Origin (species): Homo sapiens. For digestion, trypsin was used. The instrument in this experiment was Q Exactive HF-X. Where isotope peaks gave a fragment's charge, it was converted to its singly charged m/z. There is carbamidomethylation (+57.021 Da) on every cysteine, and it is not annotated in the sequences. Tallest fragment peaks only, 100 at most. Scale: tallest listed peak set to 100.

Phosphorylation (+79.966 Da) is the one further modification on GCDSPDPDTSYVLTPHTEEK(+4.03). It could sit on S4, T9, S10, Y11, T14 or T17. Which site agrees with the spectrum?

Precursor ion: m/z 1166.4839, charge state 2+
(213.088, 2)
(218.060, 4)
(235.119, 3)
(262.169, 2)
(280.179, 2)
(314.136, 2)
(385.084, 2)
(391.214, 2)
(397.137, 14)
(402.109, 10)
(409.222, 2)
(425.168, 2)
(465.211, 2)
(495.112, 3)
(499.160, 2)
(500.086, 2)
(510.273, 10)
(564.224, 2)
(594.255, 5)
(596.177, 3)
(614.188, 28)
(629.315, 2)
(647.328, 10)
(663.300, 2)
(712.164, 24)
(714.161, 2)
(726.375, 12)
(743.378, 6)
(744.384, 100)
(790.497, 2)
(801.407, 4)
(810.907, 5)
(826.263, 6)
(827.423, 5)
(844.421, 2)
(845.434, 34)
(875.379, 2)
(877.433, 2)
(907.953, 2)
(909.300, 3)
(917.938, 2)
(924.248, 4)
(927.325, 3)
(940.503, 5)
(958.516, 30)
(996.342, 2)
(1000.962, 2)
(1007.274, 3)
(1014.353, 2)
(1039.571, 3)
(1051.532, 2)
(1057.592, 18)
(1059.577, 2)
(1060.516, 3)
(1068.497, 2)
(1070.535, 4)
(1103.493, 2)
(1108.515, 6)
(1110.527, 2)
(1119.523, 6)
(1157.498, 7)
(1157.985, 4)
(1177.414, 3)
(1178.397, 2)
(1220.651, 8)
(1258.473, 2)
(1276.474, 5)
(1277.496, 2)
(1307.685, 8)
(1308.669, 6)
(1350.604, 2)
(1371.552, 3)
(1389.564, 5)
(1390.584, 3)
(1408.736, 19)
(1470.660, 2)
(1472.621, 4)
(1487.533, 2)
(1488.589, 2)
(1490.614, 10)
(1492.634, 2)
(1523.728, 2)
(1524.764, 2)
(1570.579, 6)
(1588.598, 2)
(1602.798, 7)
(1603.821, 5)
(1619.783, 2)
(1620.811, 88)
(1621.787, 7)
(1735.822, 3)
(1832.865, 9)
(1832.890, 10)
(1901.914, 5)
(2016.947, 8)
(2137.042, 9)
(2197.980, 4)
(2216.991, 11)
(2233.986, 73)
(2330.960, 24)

The site is S4, that is, GCDS(+79.97)PDPDTSYVLTPHTEEK(+4.03). A fit to b6 at 712.164, y12 at 1408.736 and y14 at 1620.811 is obtained with S4 and not with T9. The ions b6 at 712.164, y12 at 1408.736 and y14 at 1620.811 fit S4 and not S10. Localization to S4 is in line with b6 at 712.164, y12 at 1408.736 and y14 at 1620.811; localization to Y11 is not.

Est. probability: 99%
Peak assignments: internal-PD = 213.088, b2 = 218.060, internal-PH = 235.119, y2-H2O = 262.169, y2 = 280.179, internal-PDT = 314.136, y3-H2O = 391.214, b4-H3PO4 = 402.109, y3 = 409.222, internal-PDPD = 425.168, internal-PHTE = 465.211, internal-DS(+79.97)PD = 495.112, b5-H3PO4 = 499.160, b4 = 500.086, y4 = 510.273, internal-PHTEE = 594.255, b6-H3PO4 = 614.188, y5-H2O = 629.315, y5 = 647.328, internal-PDTSYV = 663.300, b6 = 712.164, y6-H2O = 726.375, y6 = 744.384, y14++ = 810.907, b8-H3PO4 = 826.263, y7-H2O = 827.423, y7 = 845.434, y16-H2O++ = 907.953, b8 = 924.248, b9-H3PO4 = 927.325, y8-H2O = 940.503, y8 = 958.516, b9-H2O = 1007.274, b10-H3PO4 = 1014.353, y9-H2O = 1039.571, y9 = 1057.592, precursor-H2O++ = 1157.498, precursor-NH3++ = 1157.985, b11-H3PO4 = 1177.414, y10 = 1220.651, b12-H3PO4 = 1276.474, y11 = 1307.685, b13-H3PO4 = 1389.564, y12 = 1408.736, b13 = 1487.533, b14-H3PO4 = 1490.614, b14-H2O = 1570.579, b14 = 1588.598, y14-H2O = 1602.798, y14 = 1620.811, y15 = 1735.822, y16 = 1832.890, y17-H3PO4 = 1901.914, y18-H3PO4 = 2016.947